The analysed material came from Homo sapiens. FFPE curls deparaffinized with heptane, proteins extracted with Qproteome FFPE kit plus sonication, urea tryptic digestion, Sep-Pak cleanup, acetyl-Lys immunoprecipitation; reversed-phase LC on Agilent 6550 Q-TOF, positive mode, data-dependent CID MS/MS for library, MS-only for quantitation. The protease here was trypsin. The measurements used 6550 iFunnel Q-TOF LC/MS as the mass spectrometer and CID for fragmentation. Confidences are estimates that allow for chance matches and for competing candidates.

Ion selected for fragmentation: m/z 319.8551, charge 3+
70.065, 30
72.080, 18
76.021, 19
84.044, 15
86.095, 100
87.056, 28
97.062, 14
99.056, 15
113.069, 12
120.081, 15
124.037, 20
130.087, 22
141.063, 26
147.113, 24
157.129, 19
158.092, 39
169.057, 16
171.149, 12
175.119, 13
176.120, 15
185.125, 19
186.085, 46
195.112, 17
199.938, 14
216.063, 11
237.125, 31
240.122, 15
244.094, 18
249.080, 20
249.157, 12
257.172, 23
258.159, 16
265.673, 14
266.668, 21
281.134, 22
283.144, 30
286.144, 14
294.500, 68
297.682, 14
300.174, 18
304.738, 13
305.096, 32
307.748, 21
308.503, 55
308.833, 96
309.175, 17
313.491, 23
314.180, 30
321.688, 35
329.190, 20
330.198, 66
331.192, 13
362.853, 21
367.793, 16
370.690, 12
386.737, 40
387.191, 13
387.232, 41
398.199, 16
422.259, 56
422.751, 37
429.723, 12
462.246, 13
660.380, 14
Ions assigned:
| m/z | ion |
|---|---|
| 147.11 | y1 +K |
| 265.67 | y4++ +NIR |
| 330.20 | y5++ +E |
| 386.74 | y6++ +L |
| 258.16 | y6+++ |
| 422.26 | y7++ +A |
| 186.09 | b2 +NA |
| 130.09 | y1-NH3 |
| 321.69 | y5-NH3++ |
| 169.06 | b2-NH3 |
| 87.06 | a1 |
| 158.09 | a2 |
| 314.18 | precursor-NH3+++ |
| 84.04 | immonium E-H2O |
| 86.10 | immonium L/I |
Possible peptides:
#1 NALENIRK 90%
Modifications: none | Chemical formula: C40H72N14O13 | Monoisotopic mass: 956.5403 Da | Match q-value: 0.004 | Protein match: Lambda-crystallin homolog (CRYL1, Q9Y2S2) | Location: 44-51 | Protein's organism: Homo sapiens